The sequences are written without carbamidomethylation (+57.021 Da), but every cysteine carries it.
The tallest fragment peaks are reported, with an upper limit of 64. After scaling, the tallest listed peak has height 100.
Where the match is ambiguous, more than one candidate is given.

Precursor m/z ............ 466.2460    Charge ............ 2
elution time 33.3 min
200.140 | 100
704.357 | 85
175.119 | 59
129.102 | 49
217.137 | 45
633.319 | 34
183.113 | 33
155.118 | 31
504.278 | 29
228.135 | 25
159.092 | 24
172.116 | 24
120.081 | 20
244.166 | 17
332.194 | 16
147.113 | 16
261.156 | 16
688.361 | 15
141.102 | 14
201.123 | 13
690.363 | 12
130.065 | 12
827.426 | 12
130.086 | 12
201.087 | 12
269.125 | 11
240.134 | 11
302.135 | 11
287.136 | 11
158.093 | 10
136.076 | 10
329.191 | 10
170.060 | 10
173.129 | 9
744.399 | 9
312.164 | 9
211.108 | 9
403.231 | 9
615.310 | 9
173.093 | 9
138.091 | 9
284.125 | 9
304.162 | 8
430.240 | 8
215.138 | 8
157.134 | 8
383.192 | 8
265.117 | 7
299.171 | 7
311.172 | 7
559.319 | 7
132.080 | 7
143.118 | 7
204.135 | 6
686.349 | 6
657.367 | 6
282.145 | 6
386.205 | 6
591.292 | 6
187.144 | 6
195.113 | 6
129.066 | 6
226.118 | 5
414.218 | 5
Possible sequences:
#1 NLAETVER, 99%
Modified residues: none
Formula: C38H66N12O15
Calculated monoisotopic mass: 930.4771 Da
Mass error: +0.4 ppm
Backbone bonds with an ion: 6 of 7
Protein match: Flagellar biosynthesis protein FlhF (flhF, Q3V8B4)
Location: 135-142
Measured neutral mass: 930.477 Da
Order not shown by the fragments: N1-L2
Peak annotations: 175.119 y1, 304.162 y2, 403.231 y3, 504.278 y4, 633.319 y5, 704.357 y6, 228.135 b2, 299.171 b3, 158.093 y1-NH3, 287.136 y2-NH3, 386.205 y3-NH3, 615.310 y5-H2O, 686.349 y6-H2O, 211.108 b2-NH3, 282.145 b3-NH3, 200.140 a2, 284.125 AET-H2O internal, 302.135 AET internal

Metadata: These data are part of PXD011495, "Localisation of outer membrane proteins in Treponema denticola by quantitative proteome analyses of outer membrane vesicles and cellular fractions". The sample under study is from Treponema denticola ATCC 35405. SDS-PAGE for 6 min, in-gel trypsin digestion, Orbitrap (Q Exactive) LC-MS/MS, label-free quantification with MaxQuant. Enzymatic digestion was performed using trypsin. Data were collected with HCD fragmentation on Q Exactive.